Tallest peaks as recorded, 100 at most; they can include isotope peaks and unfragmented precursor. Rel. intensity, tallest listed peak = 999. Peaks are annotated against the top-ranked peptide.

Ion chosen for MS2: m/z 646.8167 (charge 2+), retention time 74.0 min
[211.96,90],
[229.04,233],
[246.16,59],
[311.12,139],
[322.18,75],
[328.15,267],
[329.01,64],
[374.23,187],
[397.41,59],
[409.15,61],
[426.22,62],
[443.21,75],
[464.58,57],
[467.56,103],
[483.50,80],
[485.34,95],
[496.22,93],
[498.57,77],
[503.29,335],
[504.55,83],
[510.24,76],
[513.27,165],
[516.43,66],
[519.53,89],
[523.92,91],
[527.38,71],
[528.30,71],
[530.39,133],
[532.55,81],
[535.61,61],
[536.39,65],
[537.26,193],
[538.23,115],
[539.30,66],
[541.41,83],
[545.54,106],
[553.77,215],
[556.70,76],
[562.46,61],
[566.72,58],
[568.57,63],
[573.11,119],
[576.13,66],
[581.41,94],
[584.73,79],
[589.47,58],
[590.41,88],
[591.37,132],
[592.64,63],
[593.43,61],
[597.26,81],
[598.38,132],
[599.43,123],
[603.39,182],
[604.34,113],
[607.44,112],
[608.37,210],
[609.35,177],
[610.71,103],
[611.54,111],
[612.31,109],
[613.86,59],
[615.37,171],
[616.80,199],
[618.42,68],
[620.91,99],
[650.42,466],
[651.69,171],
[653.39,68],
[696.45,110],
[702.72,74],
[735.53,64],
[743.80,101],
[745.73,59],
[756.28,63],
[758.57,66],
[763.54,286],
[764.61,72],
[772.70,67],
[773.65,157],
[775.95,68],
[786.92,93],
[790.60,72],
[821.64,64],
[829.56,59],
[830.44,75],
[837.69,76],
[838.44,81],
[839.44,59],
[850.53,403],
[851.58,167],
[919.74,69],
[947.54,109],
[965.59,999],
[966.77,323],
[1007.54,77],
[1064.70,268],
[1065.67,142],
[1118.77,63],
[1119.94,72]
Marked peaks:
246.16 y2+ +AR
374.23 y3+ +Q
503.29 y4+ +E
650.42 y5+ +F
763.54 y6+ +I
850.53 y7+ +S
965.59 y8+ +D
483.50 y8++
1064.70 y9+ +V
229.04 b2+ +NN
328.15 b3+ +V
443.21 b4+ +D
530.39 b5+ +S
790.60 b7+ +IF
1118.77 b10+ +EQA
485.34 y4-H2O+
947.54 y8-H2O+
311.12 b3-NH3+
426.22 b4-NH3+
513.27 b5-NH3+
764.61 y6+ isotope
851.58 y7+ isotope
966.77 y8+ isotope
1065.67 y9+ isotope
Putative peptide: NNVDSIFEQAR
Match confidence: 99%
Formula: C54H85N17O20; Monoisotopic mass: 1291.6157 Da; Precursor mass error: +2.4 ppm; Explained intensity: 42%; Cleavages seen: 9 of 10

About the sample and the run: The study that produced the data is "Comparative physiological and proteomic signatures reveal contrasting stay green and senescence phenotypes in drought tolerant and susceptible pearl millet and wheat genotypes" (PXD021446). The study covers Triticum aestivum and [Pennisetum] glaucum subsp. monodii. The enzyme used for digestion was trypsin. Which instrument and fragmentation? LTQ Orbitrap Elite and CID. Fragment masses are of low resolution, good to about 0.5 m/z.